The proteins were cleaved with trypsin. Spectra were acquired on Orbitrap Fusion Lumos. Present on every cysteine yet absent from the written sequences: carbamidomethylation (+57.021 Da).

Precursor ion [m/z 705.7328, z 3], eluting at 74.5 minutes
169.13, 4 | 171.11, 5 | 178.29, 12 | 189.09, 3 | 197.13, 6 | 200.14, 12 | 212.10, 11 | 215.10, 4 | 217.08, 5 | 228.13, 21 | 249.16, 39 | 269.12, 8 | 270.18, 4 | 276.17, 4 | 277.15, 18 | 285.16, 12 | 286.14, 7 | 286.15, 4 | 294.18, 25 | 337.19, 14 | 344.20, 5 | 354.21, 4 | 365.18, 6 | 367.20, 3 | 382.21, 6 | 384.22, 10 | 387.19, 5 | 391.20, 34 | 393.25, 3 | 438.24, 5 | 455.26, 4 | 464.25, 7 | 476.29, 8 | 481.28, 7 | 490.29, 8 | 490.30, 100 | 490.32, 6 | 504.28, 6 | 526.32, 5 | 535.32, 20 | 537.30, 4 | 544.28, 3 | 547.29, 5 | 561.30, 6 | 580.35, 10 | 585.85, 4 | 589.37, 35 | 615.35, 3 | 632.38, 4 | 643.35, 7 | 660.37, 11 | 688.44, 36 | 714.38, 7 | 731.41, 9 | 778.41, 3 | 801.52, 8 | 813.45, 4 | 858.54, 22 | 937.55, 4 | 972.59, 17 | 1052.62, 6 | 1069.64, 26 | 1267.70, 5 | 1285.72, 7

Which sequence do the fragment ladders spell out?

At charge 3+, a precursor m/z of 705.7328 gives a neutral mass of 2114.177 Da.

Reading the y ions from the C-terminus, with water plus a proton (19.018) as the start:
y2 294.18: +275.16 = a gap that could be F + K
y3 393.25: +99.07 = V
y4 490.30: +97.05 = P
y5 589.37: +99.07 = V
y6 688.44: +99.07 = V
y7 801.52: +113.08 = L/I
y8 858.54: +57.02 = G
y9 972.59: +114.05 = N
y10 1069.64: +97.05 = P
y12 1285.72: +216.08 = a gap that could be D + T, or E + S
From the final y ion to the whole peptide (MH+): 829.46 = a gap of unknown composition

b series | from N-terminus | start H+ (1.007):
b2 277.15: +276.14 = a gap that could be L/I + Y
b3 391.20: +114.05 = N
b4 504.28: +113.08 = L/I
b5 561.30: +57.02 = G
b6 660.37: +99.07 = V
b7 731.41: +71.04 = A

The complement of y 1285.72 lies 99.06 from b 731.41: V

What the steps support is (276.14 Da)NLGVAV(216.08 Da)PNGLVVPV(275.16 Da); they leave the rest open. L stands for leucine or isoleucine, which have the same mass.

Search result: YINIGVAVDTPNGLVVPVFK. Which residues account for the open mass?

- YI: calculated 276.147, observed 276.14
- DT: calculated 216.075, observed 216.08
- FK: calculated 275.163, observed 275.16
The peptide's calculated mass is 2114.178 Da.

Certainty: 99%
Peak labels:
m/z 171.11: int(IG)
m/z 189.09: int(DT-CO)
m/z 197.13: y3++
m/z 200.14: int(IN-CO)
m/z 212.10: int(PN)
m/z 215.10: int(VD)
m/z 217.08: int(DT)
m/z 228.13: int(IN)
m/z 249.16: a2
m/z 269.12: int(PNG)
m/z 270.18: int(IGV)
m/z 276.17: y2-H2O
m/z 277.15: b2
m/z 285.16: int(NIG)
m/z 286.14: int(AVD)
m/z 294.18: y2
m/z 344.20: int(PVF)
m/z 382.21: int(PNGL)
m/z 384.22: int(NIGV)
m/z 387.19: int(AVDT)
m/z 391.20: b3
m/z 393.25: y3
m/z 476.29: a4
m/z 481.28: int(PNGLV)
m/z 490.30: y4
m/z 504.28: b4
m/z 535.32: y10++
m/z 544.28: b5-NH3
m/z 561.30: b5
m/z 580.35: int(PNGLVV)
m/z 585.85: y11++
m/z 589.37: y5
m/z 632.38: a6
m/z 643.35: b6-NH3
m/z 660.37: b6
m/z 688.44: y6
m/z 714.38: b7-NH3
m/z 731.41: b7
m/z 801.52: y7
m/z 813.45: b8-NH3
m/z 858.54: y8
m/z 972.59: y9
m/z 1052.62: y10-NH3
m/z 1069.64: y10
m/z 1267.70: y12-H2O
m/z 1285.72: y12